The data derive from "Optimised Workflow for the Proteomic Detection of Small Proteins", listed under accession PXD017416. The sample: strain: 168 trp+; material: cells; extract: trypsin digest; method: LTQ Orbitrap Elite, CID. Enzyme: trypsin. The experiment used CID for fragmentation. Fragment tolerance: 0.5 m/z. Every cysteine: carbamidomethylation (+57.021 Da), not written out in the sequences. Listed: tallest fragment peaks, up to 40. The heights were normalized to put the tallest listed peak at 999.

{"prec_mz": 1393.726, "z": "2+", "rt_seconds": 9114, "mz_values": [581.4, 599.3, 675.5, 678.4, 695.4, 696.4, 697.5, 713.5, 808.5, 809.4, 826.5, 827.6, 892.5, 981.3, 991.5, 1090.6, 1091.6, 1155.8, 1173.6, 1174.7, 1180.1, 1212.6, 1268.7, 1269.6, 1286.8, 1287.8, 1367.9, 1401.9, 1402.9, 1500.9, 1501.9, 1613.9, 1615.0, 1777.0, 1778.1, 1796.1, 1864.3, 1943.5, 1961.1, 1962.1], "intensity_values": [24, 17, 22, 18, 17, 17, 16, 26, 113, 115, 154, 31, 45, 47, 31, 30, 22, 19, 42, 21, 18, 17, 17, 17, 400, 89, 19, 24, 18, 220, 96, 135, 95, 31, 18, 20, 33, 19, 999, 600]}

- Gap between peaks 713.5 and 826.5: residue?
  Gap: 113.0 | Match: leucine or isoleucine (L/I) | Residue mass: 113.1

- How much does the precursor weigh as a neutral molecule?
  Neutral mass = 2 × (m/z − 1.00728) = 2785.437 Da.

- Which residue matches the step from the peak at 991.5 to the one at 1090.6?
  Subtraction gives 99.1, which matches the residue mass of valine (V) (99.1).

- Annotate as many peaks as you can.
  1961.1,y18
1962.1,y18 M+1
1286.8,y12 or b12
1500.9,y14 or b14
826.5,b8
1613.9,y15
809.4,b8-NH3
808.5,b8-H2O
1615.0,y15 M+1
981.3,y18^2
892.5,y8
1173.6,b11
827.6,b8 M+1
991.5,y9
1777.0,y16
1090.6,y10
713.5,b7
581.4,b6-H2O
1401.9,y13
1091.6,y10 M+1
1174.7,b11 M+1
1796.1,b17
1402.9,y13 M+1
696.4,b7-NH3
695.4,b7-H2O

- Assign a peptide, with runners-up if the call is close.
  EIADGLNIPSYIVDPVVVDEMSVLAK, secure

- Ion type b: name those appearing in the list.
  b7, b8, b11 and b17.

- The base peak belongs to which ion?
  m/z 1961.1 is identified as y18, representing the last 18 residues (PSYIVDPVVVDEMSVLAK), charge 1+.

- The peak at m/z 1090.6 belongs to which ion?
  m/z 1090.6 is due to y10, that is, the last 10 residues (VVDEMSVLAK), charge 1+.